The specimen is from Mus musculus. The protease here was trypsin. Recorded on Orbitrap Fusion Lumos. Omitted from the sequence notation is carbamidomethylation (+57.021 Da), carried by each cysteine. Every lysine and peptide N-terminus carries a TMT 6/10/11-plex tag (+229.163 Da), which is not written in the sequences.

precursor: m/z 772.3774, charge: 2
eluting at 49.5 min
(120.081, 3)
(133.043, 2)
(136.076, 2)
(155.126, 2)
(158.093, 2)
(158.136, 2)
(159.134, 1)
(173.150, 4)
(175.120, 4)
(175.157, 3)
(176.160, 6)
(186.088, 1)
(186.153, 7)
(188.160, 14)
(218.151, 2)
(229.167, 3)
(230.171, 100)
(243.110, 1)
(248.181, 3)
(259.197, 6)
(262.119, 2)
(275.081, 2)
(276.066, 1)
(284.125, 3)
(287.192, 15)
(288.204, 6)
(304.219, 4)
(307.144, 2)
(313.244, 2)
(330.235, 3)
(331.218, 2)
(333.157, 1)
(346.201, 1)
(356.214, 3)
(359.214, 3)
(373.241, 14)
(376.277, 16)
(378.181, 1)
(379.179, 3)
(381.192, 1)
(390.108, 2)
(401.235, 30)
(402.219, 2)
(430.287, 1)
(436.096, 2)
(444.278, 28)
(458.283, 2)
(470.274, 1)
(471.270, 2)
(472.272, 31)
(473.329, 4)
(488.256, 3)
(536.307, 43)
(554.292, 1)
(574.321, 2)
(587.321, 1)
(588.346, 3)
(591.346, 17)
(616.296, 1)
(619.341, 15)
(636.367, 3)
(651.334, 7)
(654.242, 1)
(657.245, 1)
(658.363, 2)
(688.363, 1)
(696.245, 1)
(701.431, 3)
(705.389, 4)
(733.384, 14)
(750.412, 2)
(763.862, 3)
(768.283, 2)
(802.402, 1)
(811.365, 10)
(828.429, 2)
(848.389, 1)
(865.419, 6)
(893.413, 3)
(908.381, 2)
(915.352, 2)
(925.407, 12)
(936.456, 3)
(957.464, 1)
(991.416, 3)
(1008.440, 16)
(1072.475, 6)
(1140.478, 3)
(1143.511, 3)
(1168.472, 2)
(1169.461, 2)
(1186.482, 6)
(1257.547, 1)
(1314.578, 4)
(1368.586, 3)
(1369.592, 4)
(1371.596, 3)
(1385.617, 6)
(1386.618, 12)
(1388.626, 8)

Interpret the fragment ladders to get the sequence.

Precursor (2+) at m/z 772.3774: neutral mass 1542.740 Da.

Take water plus a proton (19.018) as the start and read the y series from the C-terminus:
y1 376.277: +357.259 = K(+229.16)
y2 536.307: +160.030 = C(+57.02)
y3 651.334: +115.027 = D
y4 811.365: +160.031 = C(+57.02)
y5 925.407: +114.042 = N
y6 1072.475: +147.068 = F
y7 1143.511: +71.036 = A
y8 1257.547: +114.036 = N
From the end of the y ladder to the whole peptide (MH+): 286.20 = G with the terminal +229.16

b series, reading in from the N-terminus, initial value a proton (1.007):
b1 287.192: +286.185 = G with the terminal +229.16
b2 401.235: +114.043 = N
b3 472.272: +71.037 = A
b4 619.341: +147.069 = F
b5 733.384: +114.043 = N
b6 893.413: +160.029 = C(+57.02)
b7 1008.440: +115.027 = D
b8 1168.472: +160.032 = C(+57.02)
Mass difference, last b ion to MH+ minus H2O: 357.26 = K(+229.16)

GNAFNCDCK is the matched peptide, and its calculated mass is 1542.732 Da.

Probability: 99%
Explained peaks:
- immonium F, 120.08
- immonium C(cam), 133.04
- internal NA-CO, 158.09
- internal NA, 186.09
- whole tag, 230.17
- a(1), 259.20
- internal FN, 262.12
- internal NC, 275.08
- internal CD, 276.07
- b(1), 287.19
- internal NAF, 333.16
- a(2), 373.24
- y(1), 376.28
- internal NCD, 390.11
- b(2), 401.24
- internal CDC, 436.10
- a(3), 444.28
- b(3), 472.27
- y(2), 536.31
- a(4), 591.35
- b(4), 619.34
- y(3), 651.33
- a(5), 705.39
- b(5), 733.38
- precursor-NH3(2+), 763.86
- y(4), 811.37
- a(6), 865.42
- b(6), 893.41
- y(5)-NH3, 908.38
- y(5), 925.41
- b(7)-NH3, 991.42
- b(7), 1008.44
- y(6), 1072.48
- a(8), 1140.48
- y(7), 1143.51
- b(8), 1168.47
- y(8), 1257.55